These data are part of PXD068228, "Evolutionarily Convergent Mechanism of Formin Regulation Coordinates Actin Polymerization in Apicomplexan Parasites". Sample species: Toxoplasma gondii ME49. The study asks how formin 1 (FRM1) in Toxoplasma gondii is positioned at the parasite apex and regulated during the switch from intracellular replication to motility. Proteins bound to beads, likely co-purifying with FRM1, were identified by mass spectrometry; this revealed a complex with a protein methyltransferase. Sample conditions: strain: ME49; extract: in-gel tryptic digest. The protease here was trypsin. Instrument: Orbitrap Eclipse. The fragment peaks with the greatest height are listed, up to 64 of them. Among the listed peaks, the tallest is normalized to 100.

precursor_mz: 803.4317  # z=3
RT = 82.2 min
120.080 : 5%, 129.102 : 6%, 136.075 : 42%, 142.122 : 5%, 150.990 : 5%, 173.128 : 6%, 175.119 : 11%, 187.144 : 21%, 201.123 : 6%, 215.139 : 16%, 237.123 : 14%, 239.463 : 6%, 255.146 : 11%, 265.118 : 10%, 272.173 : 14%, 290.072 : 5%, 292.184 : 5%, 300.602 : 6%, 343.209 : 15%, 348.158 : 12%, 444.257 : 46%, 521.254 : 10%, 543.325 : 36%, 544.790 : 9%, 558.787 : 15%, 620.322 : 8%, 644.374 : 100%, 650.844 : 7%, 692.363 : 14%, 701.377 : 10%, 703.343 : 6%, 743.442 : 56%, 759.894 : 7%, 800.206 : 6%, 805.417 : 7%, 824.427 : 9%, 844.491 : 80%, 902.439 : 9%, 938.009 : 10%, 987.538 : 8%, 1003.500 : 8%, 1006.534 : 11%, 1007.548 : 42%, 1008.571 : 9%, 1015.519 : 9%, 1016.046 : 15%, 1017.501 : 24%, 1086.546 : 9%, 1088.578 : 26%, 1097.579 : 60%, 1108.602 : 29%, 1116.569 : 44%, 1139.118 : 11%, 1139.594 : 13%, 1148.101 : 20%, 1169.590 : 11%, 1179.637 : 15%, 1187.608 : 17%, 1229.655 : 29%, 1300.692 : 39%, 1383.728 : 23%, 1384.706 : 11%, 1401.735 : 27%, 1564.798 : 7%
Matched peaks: 175.119 -> y1 +R, 272.173 -> y2 +P, 343.209 -> y3 +A, 444.257 -> y4 +T, 543.325 -> y5 +V, 644.374 -> y6 +T, 743.442 -> y7 +V, 844.491 -> y8 +T, 1007.548 -> y9 +Y, 1108.602 -> y10 +T, 1179.637 -> y11 +A, 938.009 -> y17++, 987.538 -> y18++ +V, 1016.046 -> y19++ +G, 1097.579 -> y20++ +Y, 1148.101 -> y21++ +T, 215.139 -> b2 +IT, 805.417 -> b7, 1017.501 -> b9 +PD, 1116.569 -> b10 +V, 558.787 -> b10++, 1229.655 -> b11 +L, 1300.692 -> b12 +A, 650.844 -> b12++, 1401.735 -> b13 +T, 701.377 -> b13++, 1564.798 -> b14 +Y, 255.146 -> y2-NH3, 1088.578 -> y20-H2O++, 1139.594 -> y21-NH3++, 1383.728 -> b13-H2O, 1384.706 -> b13-NH3, 692.363 -> b13-H2O++, 824.427 -> b15-H2O++, 187.144 -> a2, 173.128 -> int(TV-CO), 201.123 -> int(TV), 237.123 -> int(TY-CO), 265.118 -> int(TY), 136.075 -> immonium Y
Hits:
1) ITYGVDRPDVLATYTVTVTAPR [very high, 99%]
Modified residues: none
Elemental formula: C108H174N28O34
Calculated mass: 2407.2747 Da
Precursor mass error: -0.6 ppm
Matched intensity: 84%
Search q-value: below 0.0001
Measured neutral mass: 2407.273 Da
Residues the ladder does not order: D6-R7, P8-D9